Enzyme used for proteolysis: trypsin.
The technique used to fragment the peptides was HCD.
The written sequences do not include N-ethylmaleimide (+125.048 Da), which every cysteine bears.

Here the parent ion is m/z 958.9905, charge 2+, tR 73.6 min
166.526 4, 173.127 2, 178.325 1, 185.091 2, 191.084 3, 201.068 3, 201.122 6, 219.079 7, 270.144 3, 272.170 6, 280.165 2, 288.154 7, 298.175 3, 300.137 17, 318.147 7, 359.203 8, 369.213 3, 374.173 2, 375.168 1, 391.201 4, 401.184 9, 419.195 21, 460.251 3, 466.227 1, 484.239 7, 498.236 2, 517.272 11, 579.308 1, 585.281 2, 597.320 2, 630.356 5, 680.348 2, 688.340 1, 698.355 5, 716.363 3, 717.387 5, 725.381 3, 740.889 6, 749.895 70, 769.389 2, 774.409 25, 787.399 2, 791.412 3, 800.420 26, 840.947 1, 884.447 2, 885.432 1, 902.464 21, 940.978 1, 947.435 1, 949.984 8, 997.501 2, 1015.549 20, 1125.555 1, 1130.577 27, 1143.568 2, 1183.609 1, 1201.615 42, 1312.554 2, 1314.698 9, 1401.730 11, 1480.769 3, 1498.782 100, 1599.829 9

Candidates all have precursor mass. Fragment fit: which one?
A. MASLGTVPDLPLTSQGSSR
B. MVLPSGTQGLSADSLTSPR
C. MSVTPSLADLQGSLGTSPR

C; MSVTPSLADLQGSLGTSPR. Match counts for b and y ions: 0 for A, 4 for B and 23 for C.

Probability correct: 0.99
Annotation:
mz,ion
173.13,int(VT-CO)
185.09,int(PS)
191.08,a2
201.07,b2-H2O
201.12,int(VT)
219.08,b2
270.14,int(SVT-H2O)
272.17,y2
280.17,int(VTP-H2O)
288.15,int(SVT)
298.18,int(VTP)
300.14,b3-H2O
318.15,b3
359.20,y3
369.21,int(PSLA)
391.20,a4
401.18,b4-H2O
419.20,b4
460.25,y4
484.24,int(PSLAD)
498.24,b5-H2O
517.27,y5
597.32,int(PSLADL)
630.36,y6
698.36,b7-H2O
716.36,b7
717.39,y7
740.89,y15-H2O++
749.90,y15++
769.39,b8-H2O
774.41,y8
787.40,b8
791.41,y16-H2O++
800.42,y16++
840.95,y17-H2O++
885.43,y9-NH3
902.46,y9
949.98,parent-H2O++
997.50,b10-H2O
1015.55,y10
1125.56,b11-H2O
1130.58,y11
1143.57,b11
1183.61,y12-H2O
1201.62,y12
1314.70,y13
1401.73,y14
1480.77,y15-H2O
1498.78,y15
1599.83,y16